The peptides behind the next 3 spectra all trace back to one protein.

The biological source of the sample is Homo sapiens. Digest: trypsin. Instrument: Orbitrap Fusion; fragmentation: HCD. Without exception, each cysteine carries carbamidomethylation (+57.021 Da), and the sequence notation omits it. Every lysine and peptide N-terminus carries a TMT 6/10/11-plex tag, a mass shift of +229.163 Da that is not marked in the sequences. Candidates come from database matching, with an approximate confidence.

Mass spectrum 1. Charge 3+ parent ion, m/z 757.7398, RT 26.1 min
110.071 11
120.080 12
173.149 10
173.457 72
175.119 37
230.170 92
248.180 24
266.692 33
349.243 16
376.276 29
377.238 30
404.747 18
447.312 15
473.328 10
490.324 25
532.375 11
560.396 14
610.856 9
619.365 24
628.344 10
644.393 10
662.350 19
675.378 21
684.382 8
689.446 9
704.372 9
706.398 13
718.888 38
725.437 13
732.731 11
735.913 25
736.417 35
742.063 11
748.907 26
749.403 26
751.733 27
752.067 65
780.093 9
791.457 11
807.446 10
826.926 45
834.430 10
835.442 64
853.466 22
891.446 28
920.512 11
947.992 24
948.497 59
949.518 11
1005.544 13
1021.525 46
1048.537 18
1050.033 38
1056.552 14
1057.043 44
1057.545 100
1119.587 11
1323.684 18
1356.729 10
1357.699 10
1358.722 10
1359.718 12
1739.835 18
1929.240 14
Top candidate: FLESEIGNNTEFEKR
Confidence in the match: almost certain, 99%
Next best: none found
Assigned peaks:
110.071 11 ?
120.080 12 F immonium
173.149 10 ?
173.457 72 ?
175.119 37 y1
230.170 92 cleaved tag
248.180 24 ?
266.692 33 y2^2
349.243 16 a1
376.276 29 ?
377.238 30 b1
404.747 18 y4^2
447.312 15 ?
473.328 10 ?
490.324 25 b2
532.375 11 y2
560.396 14 ?
610.856 9 ?
619.365 24 b3
628.344 10 ?
644.393 10 y3-17
662.350 19 y9^2
675.378 21 ?
684.382 8 ?
689.446 9 ?
704.372 9 ?
706.398 13 b4
718.888 38 y10^2
725.437 13 ?
732.731 11 ?
735.913 25 ?
736.417 35 ?
742.063 11 ?
748.907 26 ?
749.403 26 ?
751.733 27 parent-18^3
752.067 65 parent-17^3
780.093 9 ?
791.457 11 y4-17
807.446 10 a5
826.926 45 y12^2
834.430 10 ?
835.442 64 b5
853.466 22 ?
891.446 28 y13^2
920.512 11 y5-17
947.992 24 y14^2
948.497 59 ?
949.518 11 ?
1005.544 13 b7
1021.525 46 ?
1048.537 18 ?
1050.033 38 ?
1056.552 14 ?
1057.043 44 ?
1057.545 100 ?
1119.587 11 b8
1323.684 18 y9
1356.729 10 ?
1357.699 10 ?
1358.722 10 ?
1359.718 12 ?
1739.835 18 b13
1929.240 14 ?

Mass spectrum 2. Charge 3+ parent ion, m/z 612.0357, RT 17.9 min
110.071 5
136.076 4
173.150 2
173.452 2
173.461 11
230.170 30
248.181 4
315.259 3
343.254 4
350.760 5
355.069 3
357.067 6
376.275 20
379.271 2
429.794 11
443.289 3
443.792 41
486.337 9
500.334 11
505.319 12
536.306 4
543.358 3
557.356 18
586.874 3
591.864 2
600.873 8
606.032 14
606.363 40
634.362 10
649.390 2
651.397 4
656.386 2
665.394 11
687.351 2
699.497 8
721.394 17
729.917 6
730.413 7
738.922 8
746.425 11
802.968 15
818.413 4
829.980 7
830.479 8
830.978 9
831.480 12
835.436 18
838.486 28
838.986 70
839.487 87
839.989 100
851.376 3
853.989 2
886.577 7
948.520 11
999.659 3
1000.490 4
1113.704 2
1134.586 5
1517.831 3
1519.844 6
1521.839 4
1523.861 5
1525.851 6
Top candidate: LKGEINSEEK
Confidence in the match: almost certain, 99%
Next best: none found
Assigned peaks:
110.071 5 ?
136.076 4 ?
173.150 2 ?
173.452 2 ?
173.461 11 ?
230.170 30 cleaved tag
248.181 4 ?
315.259 3 a1
343.254 4 b1
350.760 5 b2^2
355.069 3 ?
357.067 6 ?
376.275 20 y1
379.271 2 b3^2
429.794 11 ?
443.289 3 ?
443.792 41 b4^2
486.337 9 ?
500.334 11 b5^2
505.319 12 y2
536.306 4 ?
543.358 3 ?
557.356 18 b6^2
586.874 3 ?
591.864 2 b7-18^2
600.873 8 b7^2
606.032 14 parent-18^3
606.363 40 parent-17^3
634.362 10 y3
649.390 2 ?
651.397 4 ?
656.386 2 b8-18^2
665.394 11 b8^2
687.351 2 ?
699.497 8 ?
721.394 17 y4
729.917 6 b9^2
730.413 7 b9^2 iso1
738.922 8 ?
746.425 11 y9^2
802.968 15 ?
818.413 4 y5-17
829.980 7 ?
830.479 8 ?
830.978 9 ?
831.480 12 ?
835.436 18 y5
838.486 28 ?
838.986 70 ?
839.487 87 ?
839.989 100 ?
851.376 3 ?
853.989 2 ?
886.577 7 b4
948.520 11 y6
999.659 3 b5
1000.490 4 ?
1113.704 2 b6
1134.586 5 y8
1517.831 3 ?
1519.844 6 ?
1521.839 4 ?
1523.861 5 ?
1525.851 6 ?

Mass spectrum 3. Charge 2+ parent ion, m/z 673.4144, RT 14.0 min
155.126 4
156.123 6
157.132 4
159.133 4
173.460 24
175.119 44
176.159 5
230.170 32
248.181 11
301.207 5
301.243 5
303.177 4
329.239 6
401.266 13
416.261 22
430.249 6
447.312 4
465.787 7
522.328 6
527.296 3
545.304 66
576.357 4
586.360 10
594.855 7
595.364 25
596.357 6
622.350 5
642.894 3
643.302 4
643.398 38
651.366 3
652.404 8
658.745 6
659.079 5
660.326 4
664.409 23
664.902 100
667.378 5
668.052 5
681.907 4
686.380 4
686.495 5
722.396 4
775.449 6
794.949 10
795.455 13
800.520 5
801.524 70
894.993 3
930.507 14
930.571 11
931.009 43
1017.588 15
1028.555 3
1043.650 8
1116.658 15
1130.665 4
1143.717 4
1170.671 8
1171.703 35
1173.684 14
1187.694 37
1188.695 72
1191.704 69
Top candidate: VKDEIQR
Confidence in the match: almost certain, 99%
Next best: none found
Assigned peaks:
155.126 4 ?
156.123 6 ?
157.132 4 ?
159.133 4 ?
173.460 24 ?
175.119 44 y1
176.159 5 ?
230.170 32 cleaved tag
248.181 11 ?
301.207 5 ?
301.243 5 a1
303.177 4 y2
329.239 6 b1
401.266 13 ?
416.261 22 y3
430.249 6 ?
447.312 4 ?
465.787 7 b4^2
522.328 6 b5^2
527.296 3 y4-18
545.304 66 y4
576.357 4 ?
586.360 10 b6^2
594.855 7 ?
595.364 25 ?
596.357 6 ?
622.350 5 ?
642.894 3 ?
643.302 4 y5-17
643.398 38 ?
651.366 3 ?
652.404 8 ?
658.745 6 ?
659.079 5 ?
660.326 4 y5
664.409 23 parent-18^2
664.902 100 parent-17^2
667.378 5 ?
668.052 5 ?
681.907 4 ?
686.380 4 ?
686.495 5 b2
722.396 4 ?
775.449 6 ?
794.949 10 ?
795.455 13 ?
800.520 5 ?
801.524 70 b3
894.993 3 ?
930.507 14 ?
930.571 11 b4
931.009 43 ?
1017.588 15 y6
1028.555 3 ?
1043.650 8 b5
1116.658 15 ?
1130.665 4 ?
1143.717 4 a6
1170.671 8 ?
1171.703 35 b6
1173.684 14 ?
1187.694 37 ?
1188.695 72 ?
1191.704 69 ?

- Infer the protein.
  Coiled-coil domain-containing protein 39 (CCDC39, Q9UFE4).

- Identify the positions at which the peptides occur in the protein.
  VKDEIQR (97-103), FLESEIGNNTEFEKR (268-282), LKGEINSEEK (468-477).

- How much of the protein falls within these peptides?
  3% (32 of 941 residues).